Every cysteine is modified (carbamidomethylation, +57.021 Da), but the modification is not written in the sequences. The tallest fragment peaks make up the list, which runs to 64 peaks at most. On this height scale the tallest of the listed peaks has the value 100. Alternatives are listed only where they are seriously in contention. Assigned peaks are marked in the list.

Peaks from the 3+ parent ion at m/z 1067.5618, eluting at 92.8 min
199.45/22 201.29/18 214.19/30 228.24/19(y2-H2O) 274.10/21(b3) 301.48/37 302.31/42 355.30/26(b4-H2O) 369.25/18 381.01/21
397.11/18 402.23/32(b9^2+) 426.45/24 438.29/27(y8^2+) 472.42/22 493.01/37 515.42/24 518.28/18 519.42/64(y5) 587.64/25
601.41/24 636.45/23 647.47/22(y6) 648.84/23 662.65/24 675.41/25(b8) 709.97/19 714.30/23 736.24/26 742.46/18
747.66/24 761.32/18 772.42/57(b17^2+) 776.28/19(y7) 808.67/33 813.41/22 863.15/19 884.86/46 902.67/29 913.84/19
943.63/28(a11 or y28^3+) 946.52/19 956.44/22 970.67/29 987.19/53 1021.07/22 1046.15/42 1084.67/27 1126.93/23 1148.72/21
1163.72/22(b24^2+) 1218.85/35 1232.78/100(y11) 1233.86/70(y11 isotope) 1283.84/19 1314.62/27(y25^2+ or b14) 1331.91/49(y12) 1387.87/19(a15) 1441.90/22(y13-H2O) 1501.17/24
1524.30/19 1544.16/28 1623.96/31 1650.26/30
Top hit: GDTVSGGTKPATLETGAVVQVPLFVEQGTDVK, probability 90%
Precursor mass error: +0.7 ppm
Share of listed intensity explained: 35%
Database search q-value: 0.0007
Protein match: Elongation factor P (efp, Q9RY32)
Observed mass: 3199.664 Da
Order taken from the database: G1-T3, V4-T8, P10-A17, V18-Q20, P22-F24, G28-K32

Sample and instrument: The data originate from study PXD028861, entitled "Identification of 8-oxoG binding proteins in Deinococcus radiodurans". Source species: Deinococcus radiodurans R1 = ATCC 13939 = DSM 20539. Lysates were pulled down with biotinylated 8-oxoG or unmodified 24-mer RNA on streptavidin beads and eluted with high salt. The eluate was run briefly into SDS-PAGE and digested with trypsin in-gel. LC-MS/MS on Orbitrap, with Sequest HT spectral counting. Experimental condition: strain: R1 (ATCC 13939); material: whole-cell lysate; genotype: wild type; treatment: 8-oxoG-modified RNA bait; medium: TGY; time: harvested at OD600 0.8; extract: RNA affinity pull-down eluate. Digestion of the proteins employed trypsin. These are HCD spectra. Fragment masses are of low resolution, good to about 0.5 m/z.